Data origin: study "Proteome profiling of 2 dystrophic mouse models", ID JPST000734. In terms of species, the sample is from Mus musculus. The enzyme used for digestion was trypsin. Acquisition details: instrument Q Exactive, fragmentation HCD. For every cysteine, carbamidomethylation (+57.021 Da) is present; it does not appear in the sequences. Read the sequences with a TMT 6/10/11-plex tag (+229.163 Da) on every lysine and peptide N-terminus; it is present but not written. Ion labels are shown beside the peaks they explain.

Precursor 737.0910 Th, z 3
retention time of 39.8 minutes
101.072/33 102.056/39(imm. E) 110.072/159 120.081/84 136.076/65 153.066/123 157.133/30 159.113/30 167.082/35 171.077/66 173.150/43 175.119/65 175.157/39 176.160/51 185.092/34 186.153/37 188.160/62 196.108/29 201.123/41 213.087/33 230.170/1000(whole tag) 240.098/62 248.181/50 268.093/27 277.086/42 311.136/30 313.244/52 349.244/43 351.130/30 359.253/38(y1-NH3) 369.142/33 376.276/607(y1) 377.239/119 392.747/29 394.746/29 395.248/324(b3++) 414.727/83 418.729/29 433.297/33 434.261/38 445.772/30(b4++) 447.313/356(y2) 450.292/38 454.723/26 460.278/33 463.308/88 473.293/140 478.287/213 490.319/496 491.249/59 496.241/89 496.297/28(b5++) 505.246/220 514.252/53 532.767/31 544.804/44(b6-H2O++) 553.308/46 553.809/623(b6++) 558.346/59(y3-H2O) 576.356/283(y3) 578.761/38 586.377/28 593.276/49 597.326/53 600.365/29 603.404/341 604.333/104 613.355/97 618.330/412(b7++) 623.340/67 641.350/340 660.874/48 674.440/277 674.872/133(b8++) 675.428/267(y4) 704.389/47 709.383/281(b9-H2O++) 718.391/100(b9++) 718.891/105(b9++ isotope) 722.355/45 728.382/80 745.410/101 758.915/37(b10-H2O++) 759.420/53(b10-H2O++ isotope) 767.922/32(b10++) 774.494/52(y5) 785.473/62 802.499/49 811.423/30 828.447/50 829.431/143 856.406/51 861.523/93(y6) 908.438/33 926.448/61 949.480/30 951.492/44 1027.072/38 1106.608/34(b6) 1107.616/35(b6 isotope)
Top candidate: SKDTTDELSVVEAK
Confidence: 99%
Calculated mass: 2208.2458 Da
Bond coverage: 11 of 13
Order not shown by the fragments: S1-D3